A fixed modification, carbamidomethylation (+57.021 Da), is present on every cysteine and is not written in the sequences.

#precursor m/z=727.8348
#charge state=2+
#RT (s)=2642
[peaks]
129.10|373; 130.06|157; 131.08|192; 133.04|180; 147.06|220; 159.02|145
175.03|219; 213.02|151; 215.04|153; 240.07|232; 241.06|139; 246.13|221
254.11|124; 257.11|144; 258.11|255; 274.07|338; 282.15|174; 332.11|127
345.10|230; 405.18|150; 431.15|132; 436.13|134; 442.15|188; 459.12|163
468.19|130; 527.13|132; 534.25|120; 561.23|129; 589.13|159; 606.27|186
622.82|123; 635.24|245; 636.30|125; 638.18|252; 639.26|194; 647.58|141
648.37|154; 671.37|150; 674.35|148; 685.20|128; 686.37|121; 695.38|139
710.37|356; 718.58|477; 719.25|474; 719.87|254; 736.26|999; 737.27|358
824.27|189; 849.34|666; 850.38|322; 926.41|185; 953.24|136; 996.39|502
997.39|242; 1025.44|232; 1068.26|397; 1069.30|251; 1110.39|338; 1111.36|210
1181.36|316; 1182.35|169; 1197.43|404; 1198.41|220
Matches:
1) CPSNFITTETER | 0.99
Formula: C60H95N17O23S
Error: +3.0 ppm
Protein: Uncharacterized protein (A0A913XE27)
Residues: 115-126
Ion assignments: {"a1": 133.04, "y1": 175.03, "b2-H2O": 240.07, "b2": 258.11, "b3": 345.10, "y3": 405.18, "a4": 431.15, "b4-NH3": 442.15, "b4": 459.12, "y4": 534.25, "b5-NH3": 589.13, "b5": 606.27, "y5": 635.24, "y5 iso1": 636.30, "parent-H2O^2+": 718.58, "y6": 736.26, "y6 iso1": 737.27, "y7": 849.34, "y7 iso1": 850.38, "y8": 996.39, "y8 iso1": 997.39, "y9": 1110.39, "y9 iso1": 1111.36, "y10": 1197.43, "y10 iso1": 1198.41}

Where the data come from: The biological source of the sample is Exaiptasia diaphana. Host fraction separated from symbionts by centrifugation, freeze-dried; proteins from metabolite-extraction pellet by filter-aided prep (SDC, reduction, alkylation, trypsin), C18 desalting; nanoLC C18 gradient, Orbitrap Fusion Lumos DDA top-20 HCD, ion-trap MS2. Cleavage enzyme: trypsin. MS/MS on Orbitrap Fusion Lumos, fragmentation by HCD. The fragment scans are low resolution (about ±0.5 m/z).